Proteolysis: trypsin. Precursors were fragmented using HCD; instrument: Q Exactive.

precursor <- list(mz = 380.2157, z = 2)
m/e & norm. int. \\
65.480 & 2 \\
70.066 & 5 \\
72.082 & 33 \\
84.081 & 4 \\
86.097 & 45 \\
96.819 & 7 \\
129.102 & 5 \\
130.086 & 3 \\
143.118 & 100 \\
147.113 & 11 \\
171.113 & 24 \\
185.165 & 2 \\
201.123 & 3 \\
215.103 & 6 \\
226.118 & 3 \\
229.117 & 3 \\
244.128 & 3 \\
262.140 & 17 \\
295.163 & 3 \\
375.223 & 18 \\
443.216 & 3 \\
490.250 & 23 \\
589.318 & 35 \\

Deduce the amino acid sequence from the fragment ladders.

The 2+ precursor ion, m/z 380.2157, has neutral mass 758.417 Da.

y ions in order from the C-terminus, measured from water plus a proton (19.018):
y1 147.113: +128.095 = K
y2 262.140: +115.027 = D
y3 375.223: +113.083 = L/I
y4 490.250: +115.027 = D
y5 589.318: +99.068 = V
Last y -> MH+ (whole peptide): 170.11 = tentatively A + V, or G + L/I, order unknown

Putting the steps together: [170.11]VDLDK. This is not a full sequence. L stands for leucine or isoleucine, which have the same mass.

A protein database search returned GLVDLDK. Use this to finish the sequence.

- GL: calculated 170.106, observed 170.11
Peptide mass: 758.417 Da (calculated).

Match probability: 99%
Peak assignments: 143.118 (a_2), 86.097 (L/I immonium), 589.318 (y_5), 72.082 (V immonium), 171.113 (b_2), 490.250 (y_4), 375.223 (y_3), 262.140 (y_2), 147.113 (y_1), 215.103 (internal VD), 129.102 (y_1-H2O), 84.081 (K-NH3 immonium), 229.117 (internal DL), 244.128 (y_2-H2O), 443.216 (internal VDLD), 130.086 (y_1-NH3), 295.163 (y_5(2+)), 201.123 (internal DL-CO)